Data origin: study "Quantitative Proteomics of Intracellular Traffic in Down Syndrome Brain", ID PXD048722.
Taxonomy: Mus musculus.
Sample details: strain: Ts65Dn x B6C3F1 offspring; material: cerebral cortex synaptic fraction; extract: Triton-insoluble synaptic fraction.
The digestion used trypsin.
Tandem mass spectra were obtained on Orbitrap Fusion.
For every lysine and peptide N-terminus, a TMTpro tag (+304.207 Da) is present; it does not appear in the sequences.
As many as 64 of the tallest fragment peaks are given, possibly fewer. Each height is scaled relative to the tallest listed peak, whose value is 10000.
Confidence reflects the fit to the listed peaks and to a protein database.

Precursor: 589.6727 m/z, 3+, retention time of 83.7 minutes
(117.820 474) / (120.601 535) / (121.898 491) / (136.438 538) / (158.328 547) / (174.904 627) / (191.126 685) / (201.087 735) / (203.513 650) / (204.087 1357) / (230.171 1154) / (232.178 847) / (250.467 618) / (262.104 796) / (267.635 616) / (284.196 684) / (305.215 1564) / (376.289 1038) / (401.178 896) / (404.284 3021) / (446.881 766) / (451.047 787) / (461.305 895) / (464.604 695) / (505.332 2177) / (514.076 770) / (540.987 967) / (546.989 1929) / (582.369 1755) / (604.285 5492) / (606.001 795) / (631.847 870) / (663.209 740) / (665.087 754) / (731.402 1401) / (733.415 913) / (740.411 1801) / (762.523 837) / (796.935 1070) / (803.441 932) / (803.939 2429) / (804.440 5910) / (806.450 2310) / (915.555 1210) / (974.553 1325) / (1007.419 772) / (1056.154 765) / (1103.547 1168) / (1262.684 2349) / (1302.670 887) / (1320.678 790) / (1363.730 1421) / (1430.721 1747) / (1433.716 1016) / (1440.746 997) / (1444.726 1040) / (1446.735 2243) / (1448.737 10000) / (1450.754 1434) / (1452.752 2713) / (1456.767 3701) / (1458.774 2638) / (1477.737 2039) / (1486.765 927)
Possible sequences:
#1 VTPKEWRDQ - 90%
PTMs: only the fixed ones
Formula: C67[13C]14H129N17[15N]4O22
Explained intensity: 22%
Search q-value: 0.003
From protein: Cytochrome c oxidase subunit 7B, mitochondrial (Cox7b, P56393)
Residues: 72-80
Observed mass: 1765.996 Da
Order taken from the database: P3-E5, W6-R7, D8-Q9
Assigned peaks: y4 604.285, b1 404.284, y7 1262.684, b2 505.332, b5++ 582.369, intact tag 305.215, y8 1363.730, a1 376.289, y3-NH3 401.178, y7++ 631.847, y2 262.104